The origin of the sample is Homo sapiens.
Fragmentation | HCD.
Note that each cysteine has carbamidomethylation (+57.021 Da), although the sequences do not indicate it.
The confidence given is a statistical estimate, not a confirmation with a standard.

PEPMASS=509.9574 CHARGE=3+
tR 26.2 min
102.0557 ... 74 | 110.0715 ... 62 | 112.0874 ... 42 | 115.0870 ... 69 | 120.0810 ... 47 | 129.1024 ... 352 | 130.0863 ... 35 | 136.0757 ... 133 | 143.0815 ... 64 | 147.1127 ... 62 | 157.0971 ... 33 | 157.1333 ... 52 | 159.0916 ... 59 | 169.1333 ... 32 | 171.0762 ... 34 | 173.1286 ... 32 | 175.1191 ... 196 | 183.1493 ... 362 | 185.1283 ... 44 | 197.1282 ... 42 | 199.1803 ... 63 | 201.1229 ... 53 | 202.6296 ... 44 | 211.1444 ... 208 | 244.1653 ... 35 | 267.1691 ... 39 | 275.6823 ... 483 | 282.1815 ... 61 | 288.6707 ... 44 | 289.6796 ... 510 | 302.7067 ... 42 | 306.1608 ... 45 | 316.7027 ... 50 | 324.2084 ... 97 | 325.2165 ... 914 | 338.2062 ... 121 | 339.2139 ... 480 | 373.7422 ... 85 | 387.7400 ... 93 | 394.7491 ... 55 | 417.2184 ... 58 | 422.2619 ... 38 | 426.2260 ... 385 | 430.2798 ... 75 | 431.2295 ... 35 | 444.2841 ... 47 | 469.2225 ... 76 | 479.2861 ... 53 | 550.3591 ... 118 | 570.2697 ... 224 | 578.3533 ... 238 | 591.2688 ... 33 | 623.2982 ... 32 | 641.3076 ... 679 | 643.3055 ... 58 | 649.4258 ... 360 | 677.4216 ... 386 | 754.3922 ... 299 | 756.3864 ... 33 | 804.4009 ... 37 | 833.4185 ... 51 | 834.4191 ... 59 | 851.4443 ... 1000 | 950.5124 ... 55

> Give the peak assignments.
110.0715 → imm. H
112.0874 → imm. R-NH3
129.1024 → GV-CO internal
136.0757 → imm. Y
157.0971 → GV internal
157.1333 → LA-CO internal
169.1333 → VP-CO internal
175.1191 → y1
183.1493 → PL-CO internal
185.1283 → LA internal
197.1282 → VP internal
202.6296 → b3-H2O^2
211.1444 → PL internal
282.1815 → PLA internal
289.6796 → b5^2
306.1608 → y2
339.2139 → b6^2
387.7400 → b7^2
417.2184 → y7-H2O^2
422.2619 → b3
426.2260 → y7^2
444.2841 → b8^2
469.2225 → y3
479.2861 → b4
550.3591 → a5
570.2697 → y4
578.3533 → b5
623.2982 → y5-H2O
641.3076 → y5
649.4258 → a6
677.4216 → b6
754.3922 → y6
834.4191 → y7-NH3
851.4443 → y7
950.5124 → y8

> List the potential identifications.
RKHGVVPLATYMR (0.99)

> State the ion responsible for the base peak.
m/z: 851.4443 | Ion: y7 | Description: the last 7 residues (PLATYMR), charge 1+

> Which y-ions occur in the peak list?
y1, y2, y3, y4, y5, y6, y7 and y8.

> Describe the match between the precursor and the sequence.
Theory gives m/z 509.9574; the error is then 0.0 ppm.

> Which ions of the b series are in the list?
b3, b4, b5, b6, b7 and b8.